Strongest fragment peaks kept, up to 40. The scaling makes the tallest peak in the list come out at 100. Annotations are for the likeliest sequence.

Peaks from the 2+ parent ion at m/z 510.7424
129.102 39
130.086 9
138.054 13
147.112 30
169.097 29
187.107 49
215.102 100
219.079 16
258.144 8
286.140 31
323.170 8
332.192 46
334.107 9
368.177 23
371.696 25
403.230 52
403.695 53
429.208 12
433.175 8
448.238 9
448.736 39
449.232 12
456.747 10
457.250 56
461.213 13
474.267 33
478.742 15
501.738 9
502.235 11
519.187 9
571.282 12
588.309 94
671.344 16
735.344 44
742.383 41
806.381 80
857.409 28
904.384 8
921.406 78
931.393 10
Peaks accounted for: b(2) at 215.102 | y(6) at 588.309 | y(8) at 806.381 | y(9) at 921.406 | y(8) 2+ at 403.695 | y(4) at 403.230 | a(2) at 187.107 | y(3) at 332.192 | y(7) at 735.344 | y(8)-CH4SO at 742.383 | y(1)-H2O at 129.102 | y(5) at 474.267 | b(3) at 286.140 | y(1) at 147.112 | y(9)-CH4SO at 857.409 | y(8)-CH4SO 2+ at 371.696 | y(7) 2+ at 368.177 | y(7)-CH4SO at 671.344 | AM(+15.99) internal at 219.079 | precursor-CH4SO 2+ at 478.742 | y(9) 2+ at 461.213 | y(6)-NH3 at 571.282 | y(9)-CH4SO 2+ at 429.208 | y(1)-NH3 at 130.086 | precursor-H2O 2+ at 501.738 | DAM(+15.99) internal at 334.107 | y(9)-NH3 at 904.384 | b(4) at 433.175 | a(3) at 258.144
Interpretation: VDAM(+15.99)NAAGQK (prob. 99%)
Elemental formula: C40H69N13O16S; Calculated monoisotopic mass: 1019.4706 Da; Share of listed intensity explained: 83%; Bonds covered: 8 of 9; Precursor neutral mass: 1019.470 Da; Order not shown by the fragments: G8-Q9

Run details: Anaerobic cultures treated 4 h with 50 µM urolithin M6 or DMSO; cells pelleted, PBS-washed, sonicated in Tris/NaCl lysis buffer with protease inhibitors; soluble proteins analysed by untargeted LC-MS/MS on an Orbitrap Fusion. Sample conditions: material: cell lysate; treatment: vehicle (DMSO); time: 4 h. Digestion was done with trypsin. The peptides were measured on Orbitrap Fusion.